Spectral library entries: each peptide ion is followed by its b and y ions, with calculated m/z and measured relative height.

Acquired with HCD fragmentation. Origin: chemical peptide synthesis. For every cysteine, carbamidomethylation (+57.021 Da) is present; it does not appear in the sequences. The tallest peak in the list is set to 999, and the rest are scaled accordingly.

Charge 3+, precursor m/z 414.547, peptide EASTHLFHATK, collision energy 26
147.11 204 y1
201.09 53 b2
228.63 175 y4^2
248.16 141 y2
302.17 107 y5^2
319.20 339 y3
358.71 228 y6^2
393.69 13 b7^2
427.24 817 y7^2
456.26 233 y4
462.22 32 b8^2
477.76 376 y8^2
497.74 16 b9^2
521.28 999 y9^2
548.26 295 b10^2
556.80 253 y10^2
603.32 166 y5
716.41 140 y6
853.47 23 y7

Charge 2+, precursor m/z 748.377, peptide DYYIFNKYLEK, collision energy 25
147.11 266 y1
276.16 219 y2
279.10 658 b2
389.24 133 y3
442.16 979 b3
471.26 41 y7^2
472.73 9 b7^2
527.80 224 y8^2
552.30 165 y4
554.26 7 b8^2
555.24 244 b4
609.33 941 y9^2
610.80 13 b9^2
675.32 10 b10^2
680.40 98 y5
690.86 492 y10^2
702.31 56 b5
794.44 322 y6
816.36 34 b6
941.51 999 y7
944.45 33 b7
1054.59 528 y8
1107.51 103 b8
1217.66 254 y9
1220.60 138 b9
1349.64 147 b10

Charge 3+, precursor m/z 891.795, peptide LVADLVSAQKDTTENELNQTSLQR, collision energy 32
175.12 386 y1
213.16 905 b2
284.20 116 b3
303.18 207 y2
399.22 763 b4
416.26 162 y3
480.27 65 y8^2
503.29 406 y4
512.31 353 b5
513.30 100 b10^2
604.34 547 y5
611.38 124 b6
732.40 511 y6
846.44 999 y7
857.93 80 b16^2
888.94 107 y15^2
959.53 685 y8
988.49 110 y17^2
1032.00 234 y18^2
1081.54 141 y19^2
1088.57 190 y9
1129.56 94 b21^2
1195.59 120 y21^2
1202.61 250 y10
1231.11 247 y22^2
1331.66 140 y11
1432.70 127 y12
1533.75 115 y13
1648.78 113 y14

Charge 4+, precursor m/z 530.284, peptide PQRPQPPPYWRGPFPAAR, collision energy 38
175.12 336 y1
191.61 39 b3^2
226.12 117 b2
246.16 40 y2
304.17 596 b5^2
352.70 209 b6^2
353.19 93 y9^3
382.22 125 b3
401.22 51 b7^2
414.25 93 y4
436.25 24 y8^2
472.25 78 y12^3
479.27 91 b4
504.60 46 y13^3
529.29 67 y9^2
531.28 152 b9^2
547.29 40 y14^3
607.33 534 b5
610.82 122 y10^2
631.67 74 y16^3
658.37 68 y6
659.35 999 y11^2
674.36 428 y17^3
704.38 51 b6
707.87 525 y12^2
715.39 160 y7
756.40 238 y13^2
868.95 47 y15^2

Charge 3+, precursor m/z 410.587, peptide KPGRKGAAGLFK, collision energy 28
147.11 88 y1
226.15 9 b2
294.18 63 y2
412.25 5 b9^2
439.28 4 b4
464.29 47 y4
468.79 69 b10^2
502.80 56 y10^2
535.32 6 y5
542.32 79 b11^2
551.33 999 y11^2
663.38 8 y7
791.48 10 y8
823.49 4 b9
936.57 9 b10

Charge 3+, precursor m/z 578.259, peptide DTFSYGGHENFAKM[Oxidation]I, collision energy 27
132.10 42 y1
217.08 401 b2
279.14 238 y2
364.15 44 b3
407.23 96 y3
433.18 70 b8^2
451.18 56 b4
478.27 62 y4
503.24 33 y8^2
531.76 52 y9^2
560.27 388 y10^2
625.34 22 y5
641.80 597 y11^2
685.31 999 y12^2
739.38 36 y6
758.85 802 y13^2
868.42 32 y7
1005.48 20 y8
1062.50 12 y9
1119.53 29 y10

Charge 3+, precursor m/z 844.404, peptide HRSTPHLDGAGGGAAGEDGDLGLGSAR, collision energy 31
175.12 250 y1
294.17 116 b2
358.68 942 b6^2
390.21 370 y4
415.23 292 b7^2
472.74 999 b8^2
482.25 477 b4
501.25 590 b9^2
503.29 197 y5
536.77 610 b10^2
560.32 488 y6
565.28 408 b11^2
593.79 315 b12^2
622.30 808 b13^2
657.82 928 b14^2
673.40 679 y7
693.34 706 b15^2
716.36 328 b6
721.85 232 b16^2
786.37 250 b17^2
829.44 235 b7
843.88 282 b18^2
929.91 299 b20^2
944.47 318 b8
960.47 451 y10
1001.49 168 b9
1025.48 189 y23^2
1071.50 190 b23^2
1072.53 213 b10
1089.52 238 y11
1143.53 271 b25^2
1146.54 963 y12
1217.58 681 y13
1243.59 130 b13
1345.63 192 y15
1402.66 147 y16
1459.68 384 y17
1587.74 274 y19
1702.76 192 y20

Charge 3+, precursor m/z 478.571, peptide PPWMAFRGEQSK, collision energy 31
147.11 97 y1
195.11 26 b2
234.14 87 y2
362.20 26 y3
381.19 17 b3
426.22 10 y7^2
443.72 15 b7^2
461.74 68 y8^2
472.23 10 b8^2
512.23 22 b4
527.26 342 y9^2
536.76 58 b9^2
548.27 41 y5
583.27 21 b5
600.78 98 b10^2
620.30 489 y10^2
644.30 77 b11^2
668.83 999 y11^2
704.37 11 y6
851.44 53 y7
922.47 145 y8
1053.51 221 y9
1072.50 9 b9
1239.59 43 y10